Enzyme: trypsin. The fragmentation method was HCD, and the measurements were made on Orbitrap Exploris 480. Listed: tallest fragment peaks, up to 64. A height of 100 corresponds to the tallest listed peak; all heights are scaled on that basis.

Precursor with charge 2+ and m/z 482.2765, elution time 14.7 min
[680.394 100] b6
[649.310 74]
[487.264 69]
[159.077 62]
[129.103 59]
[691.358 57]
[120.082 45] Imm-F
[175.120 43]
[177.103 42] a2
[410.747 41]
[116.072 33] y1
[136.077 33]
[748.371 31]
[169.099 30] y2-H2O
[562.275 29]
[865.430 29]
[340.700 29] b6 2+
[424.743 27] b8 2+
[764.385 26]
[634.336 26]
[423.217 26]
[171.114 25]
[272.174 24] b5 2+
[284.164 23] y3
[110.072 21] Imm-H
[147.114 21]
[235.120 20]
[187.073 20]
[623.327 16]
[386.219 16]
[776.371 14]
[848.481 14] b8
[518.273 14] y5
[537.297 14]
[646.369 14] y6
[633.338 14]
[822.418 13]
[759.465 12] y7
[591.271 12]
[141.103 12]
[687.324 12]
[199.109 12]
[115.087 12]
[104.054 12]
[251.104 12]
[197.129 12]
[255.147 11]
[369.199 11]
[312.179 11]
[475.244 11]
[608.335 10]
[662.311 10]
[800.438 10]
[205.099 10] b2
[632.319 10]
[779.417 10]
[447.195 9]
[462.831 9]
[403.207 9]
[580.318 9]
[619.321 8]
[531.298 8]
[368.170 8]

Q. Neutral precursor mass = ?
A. 962.538 Da, i.e. (m/z − 1.00728) × 2.

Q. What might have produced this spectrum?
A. GFIKPHPAP, 0.95

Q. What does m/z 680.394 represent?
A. At m/z 680.394: b6, corresponding to the first 6 residues (GFIKPH), charge 1+.

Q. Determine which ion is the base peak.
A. That's b6 at m/z 680.394, in other words the first 6 residues (GFIKPH), charge 1+.

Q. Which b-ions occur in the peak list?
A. b2, b5, b6 and b8.